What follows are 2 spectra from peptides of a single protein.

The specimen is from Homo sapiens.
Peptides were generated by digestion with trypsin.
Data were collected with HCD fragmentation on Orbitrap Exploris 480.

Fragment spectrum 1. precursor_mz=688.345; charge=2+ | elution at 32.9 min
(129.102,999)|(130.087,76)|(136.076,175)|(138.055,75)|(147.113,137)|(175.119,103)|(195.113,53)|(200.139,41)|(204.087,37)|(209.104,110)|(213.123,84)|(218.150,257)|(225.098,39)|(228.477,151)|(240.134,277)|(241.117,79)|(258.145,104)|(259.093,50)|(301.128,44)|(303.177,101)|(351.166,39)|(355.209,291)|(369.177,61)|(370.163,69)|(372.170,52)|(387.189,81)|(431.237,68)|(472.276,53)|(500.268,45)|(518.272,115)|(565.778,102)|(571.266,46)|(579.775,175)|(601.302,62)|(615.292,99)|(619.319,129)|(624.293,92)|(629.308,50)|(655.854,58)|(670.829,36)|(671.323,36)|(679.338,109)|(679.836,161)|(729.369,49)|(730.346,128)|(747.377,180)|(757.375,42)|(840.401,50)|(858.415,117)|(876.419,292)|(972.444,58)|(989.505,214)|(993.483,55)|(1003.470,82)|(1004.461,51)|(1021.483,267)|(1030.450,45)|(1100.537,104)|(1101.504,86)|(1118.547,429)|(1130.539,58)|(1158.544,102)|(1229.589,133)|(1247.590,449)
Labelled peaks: 147.113: y1, 218.150: y2, 355.209: y3, 518.272: y4, 619.319: y5, 747.377: y6, 876.419: y7, 989.505: y8, 1118.547: y9, 1247.590: y10, 624.293: y10^2, 258.145: b2, 387.189: b3, 500.268: b4, 629.308: b5, 757.375: b6, 858.415: b7, 1021.483: b8, 1158.544: b9, 579.775: b9^2, 1229.589: b10, 615.292: b10^2, 129.102: y1-H2O, 130.087: y1-NH3, 200.139: y2-H2O, 601.302: y5-H2O, 729.369: y6-H2O, 730.346: y6-NH3, 1100.537: y9-H2O, 240.134: b2-H2O, 241.117: b2-NH3, 369.177: b3-H2O, 370.163: b3-NH3, 840.401: b7-H2O, 1003.470: b8-H2O, 1004.461: b8-NH3, 571.266: b9-NH3^2, 472.276: a4, 993.483: a8, 679.338: precursor-H2O^2, 679.836: precursor-NH3^2, 209.104: internal-HA, 259.093: internal-EE, 301.128: internal-YH, 136.076: imm. Y
Best hit: KEELEQTYHAK
How sure: 99%
Other contenders: n/a

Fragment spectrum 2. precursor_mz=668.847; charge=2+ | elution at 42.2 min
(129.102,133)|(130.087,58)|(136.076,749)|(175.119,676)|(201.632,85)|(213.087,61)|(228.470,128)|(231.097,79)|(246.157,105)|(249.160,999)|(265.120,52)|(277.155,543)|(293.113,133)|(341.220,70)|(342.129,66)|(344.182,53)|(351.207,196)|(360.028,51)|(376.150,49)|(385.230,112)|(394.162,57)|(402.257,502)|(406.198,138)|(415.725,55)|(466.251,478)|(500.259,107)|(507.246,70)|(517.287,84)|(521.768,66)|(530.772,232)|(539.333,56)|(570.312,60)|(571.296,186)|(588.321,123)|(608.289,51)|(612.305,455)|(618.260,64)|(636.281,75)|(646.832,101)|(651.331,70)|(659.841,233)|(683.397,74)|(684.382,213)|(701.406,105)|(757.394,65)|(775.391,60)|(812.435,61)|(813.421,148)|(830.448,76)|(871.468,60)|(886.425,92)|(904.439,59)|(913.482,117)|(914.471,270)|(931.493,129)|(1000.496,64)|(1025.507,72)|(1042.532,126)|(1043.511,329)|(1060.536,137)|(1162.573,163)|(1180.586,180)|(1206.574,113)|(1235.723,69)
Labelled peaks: 175.119: y1, 402.257: y3, 517.287: y4, 588.321: y5, 701.406: y6, 351.207: y6^2, 830.448: y7, 415.725: y7^2, 931.493: y8, 466.251: y8^2, 1060.536: y9, 530.772: y9^2, 612.305: y10^2, 277.155: b2, 406.198: b3, 507.246: b4, 636.281: b5, 1162.573: b10, 385.230: y3-NH3, 500.259: y4-NH3, 570.312: y5-H2O, 571.296: y5-NH3, 683.397: y6-H2O, 684.382: y6-NH3, 812.435: y7-H2O, 813.421: y7-NH3, 913.482: y8-H2O, 914.471: y8-NH3, 1042.532: y9-H2O, 1043.511: y9-NH3, 521.768: y9-H2O^2, 1206.574: y10-NH3, 249.160: a2, 608.289: a5, 659.841: precursor-H2O^2, 213.087: internal-ET-H2O, 231.097: internal-ET, 265.120: internal-YE-CO, 293.113: internal-YE, 344.182: internal-TEL, 376.150: internal-YET-H2O, 394.162: internal-YET, 136.076: imm. Y
Best hit: LYETELADARR
How sure: 99%
Other contenders: n/a

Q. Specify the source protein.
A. Lamin-B1 (LMNB1, P20700).

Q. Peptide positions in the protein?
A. LYETELADARR (81-91), KEELEQTYHAK (261-271).

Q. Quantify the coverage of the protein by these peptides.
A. 4%, that is 22 of 586 residues.